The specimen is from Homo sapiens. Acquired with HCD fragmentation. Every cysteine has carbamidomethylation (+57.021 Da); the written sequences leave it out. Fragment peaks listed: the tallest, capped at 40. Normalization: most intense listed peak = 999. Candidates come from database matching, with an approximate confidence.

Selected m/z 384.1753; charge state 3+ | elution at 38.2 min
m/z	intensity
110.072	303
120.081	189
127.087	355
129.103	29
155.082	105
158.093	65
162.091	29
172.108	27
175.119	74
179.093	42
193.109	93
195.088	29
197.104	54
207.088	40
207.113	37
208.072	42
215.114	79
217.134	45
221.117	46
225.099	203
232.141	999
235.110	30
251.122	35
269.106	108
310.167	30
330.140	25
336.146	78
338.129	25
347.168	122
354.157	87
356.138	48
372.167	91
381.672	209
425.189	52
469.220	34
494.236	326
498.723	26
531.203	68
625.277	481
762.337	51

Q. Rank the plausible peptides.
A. GPFSHMFDGR
How sure: almost certain
Next best: -

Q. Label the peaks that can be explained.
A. y(2) at 232.141 | y(5) at 625.277 | a(2) at 127.087 | y(4) at 494.236 | Imm-H at 110.072 | y(6)^2+ at 381.672 | internal SH at 225.099 | Imm-F at 120.081 | y(3) at 347.168 | internal HM at 269.106 | b(2) at 155.082 | internal FSH at 372.167 | internal FSH-H2O at 354.157 | y(2)-NH3 at 215.114 | y(1) at 175.119 | internal HMFD at 531.203 | y(1)-NH3 at 158.093 | internal SH-CO at 197.104 | y(7)^2+ at 425.189 | y(6) at 762.337 | internal SHM at 356.138 | internal SH-H2O at 207.088 | internal FS-CO at 207.113 | internal PFSH at 469.220 | internal FS at 235.110 | y(8)^2+ at 498.723 | y(3)-NH3 at 330.140 | internal SHM-H2O at 338.129

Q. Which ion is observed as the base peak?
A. At m/z 232.141: y(2), corresponding to the last 2 residues (GR), charge 1+.

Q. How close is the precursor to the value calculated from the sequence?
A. Calculated m/z 384.1748 implies an error of +1.3 ppm.